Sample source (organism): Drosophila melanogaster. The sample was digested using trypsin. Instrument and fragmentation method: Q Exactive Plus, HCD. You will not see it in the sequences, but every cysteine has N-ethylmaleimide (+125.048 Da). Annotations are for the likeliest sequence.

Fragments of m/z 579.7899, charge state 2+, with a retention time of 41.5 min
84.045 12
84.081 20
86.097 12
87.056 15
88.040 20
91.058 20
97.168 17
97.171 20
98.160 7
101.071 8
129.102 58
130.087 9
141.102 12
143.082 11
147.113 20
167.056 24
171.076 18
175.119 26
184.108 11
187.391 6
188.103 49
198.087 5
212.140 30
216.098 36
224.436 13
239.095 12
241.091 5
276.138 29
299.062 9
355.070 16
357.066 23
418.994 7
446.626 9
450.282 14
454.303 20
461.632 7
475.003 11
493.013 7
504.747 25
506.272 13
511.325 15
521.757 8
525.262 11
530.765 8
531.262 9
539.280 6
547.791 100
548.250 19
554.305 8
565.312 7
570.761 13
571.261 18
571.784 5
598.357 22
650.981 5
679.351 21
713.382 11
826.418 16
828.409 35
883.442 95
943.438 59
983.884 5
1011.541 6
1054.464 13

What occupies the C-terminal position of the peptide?
Arginine, R.

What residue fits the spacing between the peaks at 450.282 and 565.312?
The gap is 115.030, which matches aspartate (D), residue mass 115.027.

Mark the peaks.
175.12 y1 +R, 450.28 y3 +FK, 565.31 y4 +D, 679.35 y5 +N, 826.42 y6 +F, 883.44 y7 +G, 1011.54 y8 +K, 506.27 y8^2+, 276.14 b2 +M[+15.9949]K, 212.14 b2-CH4SO, 547.79 p-CH4SO^2+, 84.08 imm K-NH3, 87.06 imm N, 88.04 imm D

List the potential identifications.
M[+15.9949]KGFNDFKR
P(correct): 99%
Likely co-fragmented peptide: NTDDDSGPPIK/2 at m/z 579.77, with 147.11 y1, 216.10 b2, 454.30 y4, 511.33 y5, 598.36 y6, 713.38 y7, 828.41 y8, 943.44 y9